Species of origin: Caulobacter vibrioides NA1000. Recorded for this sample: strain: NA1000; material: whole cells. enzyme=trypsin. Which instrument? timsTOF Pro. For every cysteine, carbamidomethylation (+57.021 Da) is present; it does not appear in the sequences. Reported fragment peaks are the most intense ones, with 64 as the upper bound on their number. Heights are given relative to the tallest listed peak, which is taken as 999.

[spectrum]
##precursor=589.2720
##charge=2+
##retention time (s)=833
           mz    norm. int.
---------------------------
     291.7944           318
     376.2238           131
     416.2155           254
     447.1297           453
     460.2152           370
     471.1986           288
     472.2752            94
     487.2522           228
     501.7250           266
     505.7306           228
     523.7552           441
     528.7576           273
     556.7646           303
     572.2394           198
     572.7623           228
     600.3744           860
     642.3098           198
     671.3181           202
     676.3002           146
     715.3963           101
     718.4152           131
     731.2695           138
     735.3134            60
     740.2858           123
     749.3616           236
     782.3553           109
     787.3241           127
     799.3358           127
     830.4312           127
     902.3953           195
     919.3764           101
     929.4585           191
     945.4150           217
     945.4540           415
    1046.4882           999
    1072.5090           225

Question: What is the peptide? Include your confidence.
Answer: {"MTN(deam)DDPKVEK": "high, 99%"}

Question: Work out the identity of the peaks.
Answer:
- y5, 600.3744
- y6, 715.3963
- y7, 830.4312
- y8, 945.4540
- y9^2, 523.7552
- b8, 902.3953